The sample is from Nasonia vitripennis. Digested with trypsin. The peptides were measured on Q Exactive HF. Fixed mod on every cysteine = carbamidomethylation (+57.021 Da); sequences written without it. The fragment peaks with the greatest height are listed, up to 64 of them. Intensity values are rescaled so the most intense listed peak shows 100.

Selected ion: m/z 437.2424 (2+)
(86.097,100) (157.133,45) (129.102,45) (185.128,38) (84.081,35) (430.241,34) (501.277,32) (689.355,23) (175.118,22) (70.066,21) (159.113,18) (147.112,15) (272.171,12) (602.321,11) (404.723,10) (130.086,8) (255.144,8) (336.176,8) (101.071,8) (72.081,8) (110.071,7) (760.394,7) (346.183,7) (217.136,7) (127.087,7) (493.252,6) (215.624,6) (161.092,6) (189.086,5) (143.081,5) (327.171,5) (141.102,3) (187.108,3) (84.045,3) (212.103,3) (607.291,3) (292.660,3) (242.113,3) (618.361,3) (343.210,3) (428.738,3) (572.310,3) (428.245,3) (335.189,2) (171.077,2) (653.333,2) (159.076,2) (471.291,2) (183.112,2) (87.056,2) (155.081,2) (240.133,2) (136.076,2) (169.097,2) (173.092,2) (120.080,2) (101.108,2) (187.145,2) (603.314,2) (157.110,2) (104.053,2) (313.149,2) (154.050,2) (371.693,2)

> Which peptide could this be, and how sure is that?
LASTASAPR
Confidence: 99%

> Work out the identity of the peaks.
imm P at 70.066 | imm L/I at 86.097 | int. AP-CO at 141.102 | int. TA-H2O at 155.081 | y1-H2O at 157.110 | a2 at 157.133 | int. AS at 159.076 | int. ST-CO at 161.092 | int. AP at 169.097 | int. ST-H2O at 171.077 | int. TA at 173.092 | y1 at 175.118 | b2 at 185.128 | int. ST at 189.086 | y4²⁺ at 215.624 | y2-NH3 at 255.144 | y2 at 272.171 | y6-H2O²⁺ at 292.660 | y7-H2O²⁺ at 336.176 | y3 at 343.210 | y8-H2O²⁺ at 371.693 | y4 at 430.241 | y5 at 501.277 | y7 at 689.355 | y8 at 760.394

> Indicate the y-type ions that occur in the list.
y1, y2, y3, y4, y5, y7 and y8.

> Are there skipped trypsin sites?
None present.

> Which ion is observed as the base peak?
The signal at m/z 86.097 is annotated imm L/I: the immonium ion of leucine or isoleucine.